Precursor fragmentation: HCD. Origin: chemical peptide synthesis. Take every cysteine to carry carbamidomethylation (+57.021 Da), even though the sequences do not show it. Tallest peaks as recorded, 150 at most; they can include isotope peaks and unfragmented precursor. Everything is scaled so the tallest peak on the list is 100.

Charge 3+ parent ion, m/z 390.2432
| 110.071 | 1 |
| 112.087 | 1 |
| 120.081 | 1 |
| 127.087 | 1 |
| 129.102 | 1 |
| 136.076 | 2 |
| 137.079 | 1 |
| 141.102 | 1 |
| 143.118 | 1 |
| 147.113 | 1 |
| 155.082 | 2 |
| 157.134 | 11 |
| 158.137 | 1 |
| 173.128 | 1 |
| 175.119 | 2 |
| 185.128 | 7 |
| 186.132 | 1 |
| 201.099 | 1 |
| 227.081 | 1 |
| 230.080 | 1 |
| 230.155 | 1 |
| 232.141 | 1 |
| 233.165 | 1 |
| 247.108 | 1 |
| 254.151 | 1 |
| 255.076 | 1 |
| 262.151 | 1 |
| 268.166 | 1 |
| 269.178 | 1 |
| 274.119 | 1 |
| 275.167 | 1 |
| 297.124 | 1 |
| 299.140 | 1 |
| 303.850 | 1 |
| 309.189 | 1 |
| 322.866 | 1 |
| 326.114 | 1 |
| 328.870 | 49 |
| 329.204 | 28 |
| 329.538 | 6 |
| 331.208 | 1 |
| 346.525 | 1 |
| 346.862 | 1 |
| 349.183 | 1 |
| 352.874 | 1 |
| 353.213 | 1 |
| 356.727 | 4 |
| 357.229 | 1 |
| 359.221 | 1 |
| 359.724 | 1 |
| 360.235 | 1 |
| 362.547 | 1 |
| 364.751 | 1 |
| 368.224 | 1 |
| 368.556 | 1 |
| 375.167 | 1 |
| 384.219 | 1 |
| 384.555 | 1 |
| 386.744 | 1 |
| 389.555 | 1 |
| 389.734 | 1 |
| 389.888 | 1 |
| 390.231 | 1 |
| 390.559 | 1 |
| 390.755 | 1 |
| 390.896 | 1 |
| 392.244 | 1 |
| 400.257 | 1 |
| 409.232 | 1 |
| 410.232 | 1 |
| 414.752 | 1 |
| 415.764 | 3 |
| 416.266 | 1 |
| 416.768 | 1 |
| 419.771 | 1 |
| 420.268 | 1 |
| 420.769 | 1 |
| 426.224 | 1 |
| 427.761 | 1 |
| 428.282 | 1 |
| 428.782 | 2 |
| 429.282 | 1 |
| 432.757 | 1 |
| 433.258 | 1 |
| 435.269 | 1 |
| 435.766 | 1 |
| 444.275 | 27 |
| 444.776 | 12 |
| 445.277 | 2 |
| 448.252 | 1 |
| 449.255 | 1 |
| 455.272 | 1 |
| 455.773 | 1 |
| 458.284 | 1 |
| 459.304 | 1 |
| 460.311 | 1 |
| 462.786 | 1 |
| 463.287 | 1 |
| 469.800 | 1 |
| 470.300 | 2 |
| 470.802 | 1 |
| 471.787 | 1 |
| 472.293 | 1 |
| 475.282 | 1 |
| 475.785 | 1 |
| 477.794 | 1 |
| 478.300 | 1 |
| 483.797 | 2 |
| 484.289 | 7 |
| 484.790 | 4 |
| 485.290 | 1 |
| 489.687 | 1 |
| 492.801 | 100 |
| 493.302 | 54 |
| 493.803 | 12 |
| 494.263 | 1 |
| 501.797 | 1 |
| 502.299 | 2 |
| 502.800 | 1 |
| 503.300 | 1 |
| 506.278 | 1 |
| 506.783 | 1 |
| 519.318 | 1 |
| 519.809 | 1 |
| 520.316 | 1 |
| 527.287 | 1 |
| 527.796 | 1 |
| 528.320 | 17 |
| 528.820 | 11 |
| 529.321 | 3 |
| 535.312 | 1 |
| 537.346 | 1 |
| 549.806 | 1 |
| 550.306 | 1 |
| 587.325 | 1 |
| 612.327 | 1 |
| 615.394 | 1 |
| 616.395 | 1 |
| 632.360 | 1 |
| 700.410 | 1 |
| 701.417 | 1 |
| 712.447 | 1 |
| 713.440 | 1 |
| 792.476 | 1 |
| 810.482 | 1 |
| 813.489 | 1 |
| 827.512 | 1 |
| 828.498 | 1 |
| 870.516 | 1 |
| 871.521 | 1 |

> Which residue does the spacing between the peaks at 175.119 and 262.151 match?
The step is 87.032; serine (S) has residue mass 87.032 and matches it.

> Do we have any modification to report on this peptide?
No, there is none to report.

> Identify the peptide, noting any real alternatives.
* IAPGLLRVSSR, 99%

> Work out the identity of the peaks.
R-17 immonium (112.087), internal PG-28 (127.087), internal PG (155.082), a2 (157.134), a2 M+1 (158.137), y1 (175.119), b2 (185.128), b2 M+1 (186.132), y2 (262.151), internal PGL (268.166), y9^3+ (328.870), y9^3+ M+1 (329.204), y9^3+ M+2 (329.538), y3 (349.183), y6^2+ (359.221), y6^2+ M+1 (359.724), y7^2+ (415.764), y7^2+ M+1 (416.266), y7^2+ M+2 (416.768), y8-18^2+ (435.269), y8-17^2+ (435.766), y8^2+ (444.275), y8^2+ M+1 (444.776), y8^2+ M+2 (445.277), y4 (448.252), y4 M+1 (449.255), y9-18^2+ (483.797), y9-17^2+ (484.289), y9-17^2+ M+1 (484.790), y9-17^2+ M+2 (485.290), y9^2+ (492.801), y9^2+ M+1 (493.302), y9^2+ M+2 (493.803), y10-18^2+ (519.318), y10-17^2+ (519.809), y10^2+ (528.320), y10^2+ M+1 (528.820), y10^2+ M+2 (529.321), y5-17 (587.325), y6-17 (700.410), y6-17 M+1 (701.417), y7-17 (813.489), y8-17 (870.516), y8-17 M+1 (871.521)